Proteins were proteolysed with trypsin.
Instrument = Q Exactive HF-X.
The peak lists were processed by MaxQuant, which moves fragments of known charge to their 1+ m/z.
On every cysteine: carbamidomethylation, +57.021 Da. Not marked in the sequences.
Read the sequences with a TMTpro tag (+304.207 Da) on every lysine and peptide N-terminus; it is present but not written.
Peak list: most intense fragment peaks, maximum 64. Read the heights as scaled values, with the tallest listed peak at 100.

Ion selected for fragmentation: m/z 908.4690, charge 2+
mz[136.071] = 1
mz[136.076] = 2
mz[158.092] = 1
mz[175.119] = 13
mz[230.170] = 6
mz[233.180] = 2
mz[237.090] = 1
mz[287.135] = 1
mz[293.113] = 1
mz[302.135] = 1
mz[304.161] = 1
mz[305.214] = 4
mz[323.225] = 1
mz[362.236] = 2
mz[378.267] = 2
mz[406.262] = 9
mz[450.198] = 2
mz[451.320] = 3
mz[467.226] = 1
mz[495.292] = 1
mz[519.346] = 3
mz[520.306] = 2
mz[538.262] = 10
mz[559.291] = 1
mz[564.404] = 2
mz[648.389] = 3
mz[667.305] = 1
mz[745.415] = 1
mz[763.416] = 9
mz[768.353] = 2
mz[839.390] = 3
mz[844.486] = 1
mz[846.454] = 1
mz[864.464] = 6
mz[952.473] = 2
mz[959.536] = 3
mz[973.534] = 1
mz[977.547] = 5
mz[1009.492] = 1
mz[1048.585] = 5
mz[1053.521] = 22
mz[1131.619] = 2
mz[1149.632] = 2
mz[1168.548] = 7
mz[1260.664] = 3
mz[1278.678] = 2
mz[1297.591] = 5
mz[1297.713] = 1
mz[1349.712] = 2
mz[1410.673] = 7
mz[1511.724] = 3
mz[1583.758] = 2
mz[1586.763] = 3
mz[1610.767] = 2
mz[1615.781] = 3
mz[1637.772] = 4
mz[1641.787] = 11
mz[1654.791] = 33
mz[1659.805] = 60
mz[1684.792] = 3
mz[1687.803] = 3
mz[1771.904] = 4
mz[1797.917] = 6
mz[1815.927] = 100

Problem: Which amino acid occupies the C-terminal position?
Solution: Arginine, symbol R.

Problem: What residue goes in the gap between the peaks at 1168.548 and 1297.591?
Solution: The difference is 129.043, which corresponds to glutamate (E), residue mass 129.043.

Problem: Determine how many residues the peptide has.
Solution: Residue count: 13.

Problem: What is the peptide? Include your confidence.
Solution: TLEDTLATEAYER (0.99)

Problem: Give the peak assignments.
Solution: immonium Y 136.076, y1-NH3 158.092, y1 175.119, y2-NH3 287.135, internal-ATE 302.135, y2 304.161, whole tag 305.214, a1 378.267, b1 406.262, y3-NH3 450.198, y3 467.226, b2 519.346, y4 538.262, b3 648.389, y5 667.305, b4 763.416, y6 768.353, y7 839.390, b5-H2O 846.454, b5 864.464, y8 952.473, b6-H2O 959.536, b6 977.547, b7 1048.585, y9 1053.521, b8-H2O 1131.619, b8 1149.632, y10 1168.548, b9-H2O 1260.664, b9 1278.678, y11 1297.591, b10 1349.712, y12 1410.673, p 1815.927

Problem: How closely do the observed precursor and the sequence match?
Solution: The expected m/z is 908.4684, making the error +0.7 ppm.

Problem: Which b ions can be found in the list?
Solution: b1, b2, b3, b4, b5, b6, b7, b8, b9 and b10.

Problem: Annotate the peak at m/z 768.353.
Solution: Peak at m/z 768.353, assigned y6: the last 6 residues (TEAYER), charge 1+.